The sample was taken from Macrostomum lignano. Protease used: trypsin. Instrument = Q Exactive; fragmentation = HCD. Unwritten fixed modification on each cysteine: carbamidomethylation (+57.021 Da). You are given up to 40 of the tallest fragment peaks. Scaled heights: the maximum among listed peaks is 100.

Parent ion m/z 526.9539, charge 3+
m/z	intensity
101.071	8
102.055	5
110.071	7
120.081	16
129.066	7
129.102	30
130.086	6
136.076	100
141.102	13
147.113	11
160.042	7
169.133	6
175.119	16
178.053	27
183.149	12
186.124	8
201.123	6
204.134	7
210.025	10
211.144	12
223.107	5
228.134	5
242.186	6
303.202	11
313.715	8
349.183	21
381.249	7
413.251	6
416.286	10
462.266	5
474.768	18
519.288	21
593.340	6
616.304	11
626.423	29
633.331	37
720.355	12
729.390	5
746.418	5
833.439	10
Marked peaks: 102.055 is imm E, 136.076 is imm Y, 175.119 is y1+, 201.123 is int(IS), 228.134 is int(IN), 242.186 is b2+, 349.183 is y3+, 462.266 is y4+, 519.288 is y5+, 616.304 is y6-NH3+, 633.331 is y6+, 720.355 is b6+, 729.390 is y7-NH3+, 746.418 is y7+, 833.439 is b7+
Ranked matches:
  LKEAYDIINGISSR | 0.99
PTMs: none; Molecular formula: C69H115N19O23; Monoisotopic mass: 1577.8413 Da; Error: -0.9 ppm; Backbone bonds with an ion: 8 of 13; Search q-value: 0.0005; Observed mass: 1577.840 Da; Order taken from the database: L1-K2, E3-D6